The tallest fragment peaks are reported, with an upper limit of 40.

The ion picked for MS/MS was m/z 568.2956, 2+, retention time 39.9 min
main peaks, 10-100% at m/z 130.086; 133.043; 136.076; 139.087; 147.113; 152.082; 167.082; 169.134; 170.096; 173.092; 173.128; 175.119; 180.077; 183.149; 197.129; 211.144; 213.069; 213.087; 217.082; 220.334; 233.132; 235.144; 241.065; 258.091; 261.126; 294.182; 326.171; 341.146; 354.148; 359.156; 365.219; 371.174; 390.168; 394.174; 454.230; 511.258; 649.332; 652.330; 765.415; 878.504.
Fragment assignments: 147.113 = y1, 294.182 = y2, 365.219 = y3, 652.330 = y6, 765.415 = y7, 878.504 = y8, 258.091 = b2, 371.174 = b3, 130.086 = y1-NH3, 133.043 = a1, 359.156 = internal GTEA
Sequence: C(cam)PLLGTEAFK (0.99)
Elemental formula: C51H82N12O15S
Precursor error: +2.0 ppm
Share of listed intensity explained: 35%
Backbone bonds with an ion: 6 of 9
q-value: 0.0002
Order taken from the database: C1-P2, G5-E7

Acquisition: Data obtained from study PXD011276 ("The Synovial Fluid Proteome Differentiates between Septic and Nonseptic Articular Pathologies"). Species of origin: Equus caballus. Sample details: material: synovial fluid; health: osteochondrosis; extract: ProteoMiner low-abundance protein enrichment, on-bead tryptic digest. Proteins were proteolysed with trypsin. Instrument used: Q Exactive.